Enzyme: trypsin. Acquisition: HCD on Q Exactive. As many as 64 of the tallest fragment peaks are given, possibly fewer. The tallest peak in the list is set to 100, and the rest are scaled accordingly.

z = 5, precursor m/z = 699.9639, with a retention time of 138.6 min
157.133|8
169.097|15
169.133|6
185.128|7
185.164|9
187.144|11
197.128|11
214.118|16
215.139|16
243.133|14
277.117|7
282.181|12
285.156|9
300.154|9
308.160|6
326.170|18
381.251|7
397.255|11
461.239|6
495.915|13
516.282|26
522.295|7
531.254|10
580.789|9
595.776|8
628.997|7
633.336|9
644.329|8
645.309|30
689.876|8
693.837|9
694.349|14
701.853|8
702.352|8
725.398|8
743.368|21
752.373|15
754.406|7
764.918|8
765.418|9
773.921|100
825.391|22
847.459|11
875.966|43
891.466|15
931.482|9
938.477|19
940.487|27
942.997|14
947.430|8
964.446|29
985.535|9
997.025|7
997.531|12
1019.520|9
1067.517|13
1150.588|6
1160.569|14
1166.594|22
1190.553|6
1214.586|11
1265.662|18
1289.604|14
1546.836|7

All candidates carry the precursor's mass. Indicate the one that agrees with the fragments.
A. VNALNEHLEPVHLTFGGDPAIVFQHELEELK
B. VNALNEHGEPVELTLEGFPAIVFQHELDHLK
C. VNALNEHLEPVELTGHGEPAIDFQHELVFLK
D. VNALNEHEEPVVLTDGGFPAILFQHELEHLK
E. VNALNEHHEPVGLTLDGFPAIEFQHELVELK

Answer: B
Totals of matched b and y ions: 3 for A, 26 for B, 5 for C, 3 for D and 2 for E.

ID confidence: 99%
Peak annotations: 397.255 y3; 754.406 y6; 891.466 y7; 1019.520 y8; 1166.594 y9; 1265.662 y10; 633.336 y10(2+); 689.876 y11(2+); 725.398 y12(2+); 1546.836 y13; 773.921 y13(2+); 516.282 y13(3+); 847.459 y14(2+); 875.966 y15(2+); 940.487 y16(2+); 997.025 y17(2+); 214.118 b2; 285.156 b3; 964.446 b9; 531.254 b10(2+); 1160.569 b11; 580.789 b11(2+); 1289.604 b12; 645.309 b12(2+); 701.853 b13(2+); 752.373 b14(2+); 764.918 y13-H2O(2+); 931.482 y16-H2O(2+); 743.368 b14-H2O(2+); 169.097 internal PA; 169.133 internal PV-CO; 187.144 internal LT-CO; 197.128 internal PV; 215.139 internal LT; 243.133 internal EL; 282.181 internal PAI; 300.154 internal LEG; 308.160 internal EPV-H2O; 326.170 internal EPV; 381.251 internal PAIV; 702.352 b13(2+) M+1; 765.418 y13-H2O(2+) M+1; 997.531 y17(2+) M+1
Looks chimeric with: ALFELMENYIR/2 at m/z 699.86, with 185.128 b2; 461.239 b4; 694.349 y5; 825.391 y6; 938.477 y7; 1067.517 y8; 1214.586 y9